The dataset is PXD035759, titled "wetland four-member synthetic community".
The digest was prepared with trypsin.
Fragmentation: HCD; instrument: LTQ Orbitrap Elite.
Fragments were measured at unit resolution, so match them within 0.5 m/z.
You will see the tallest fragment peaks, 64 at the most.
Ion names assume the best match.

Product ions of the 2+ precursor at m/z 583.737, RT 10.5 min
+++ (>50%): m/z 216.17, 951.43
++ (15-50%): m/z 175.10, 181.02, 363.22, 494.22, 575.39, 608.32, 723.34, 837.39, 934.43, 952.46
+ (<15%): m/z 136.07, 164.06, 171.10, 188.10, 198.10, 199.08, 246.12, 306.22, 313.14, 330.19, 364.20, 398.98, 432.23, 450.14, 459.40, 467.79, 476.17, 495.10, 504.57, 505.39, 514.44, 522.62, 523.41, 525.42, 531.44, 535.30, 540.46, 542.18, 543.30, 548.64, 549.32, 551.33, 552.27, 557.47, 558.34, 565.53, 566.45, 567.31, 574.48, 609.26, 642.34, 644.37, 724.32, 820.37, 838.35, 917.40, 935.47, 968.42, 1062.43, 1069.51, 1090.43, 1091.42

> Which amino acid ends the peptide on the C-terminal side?
That is arginine (R).

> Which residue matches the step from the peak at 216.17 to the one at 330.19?
With a residue mass of 114.04, asparagine (N) matches the gap of 114.02.

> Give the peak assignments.
951.43 (y8) | 216.17 (b2) | 952.46 (y8 iso1) | 363.22 (y3) | 837.39 (y7) | 608.32 (y5) | 723.34 (y6) | 934.43 (y8-NH3) | 494.22 (y4) | 175.10 (y1) | 540.46 (y9^2+) | 199.08 (b2-NH3) | 531.44 (y9-H2O^2+) | 838.35 (y7 iso1) | 609.26 (y5 iso1) | 306.22 (y2) | 1062.43 (y9-NH3) | 935.47 (y8-NH3 iso1) | 198.10 (b2-H2O) | 724.32 (y6 iso1) | 330.19 (b3) | 364.20 (y3 iso1) | 313.14 (b3-NH3) | 188.10 (a2) | 495.10 (y4 iso1) | 820.37 (y7-NH3) | 542.18 (b5-NH3)

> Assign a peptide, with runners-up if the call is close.
SQNNDNMGMR
ID confidence: 99%

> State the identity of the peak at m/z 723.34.
You are looking at y6 at m/z 723.34, which corresponds to the last 6 residues (DNMGMR), charge 1+.

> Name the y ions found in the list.
y1, y2, y3, y4, y5, y6, y7, y8 and y9.

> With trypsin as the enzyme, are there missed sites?
No missed cleavages.

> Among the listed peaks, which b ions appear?
b2 and b3.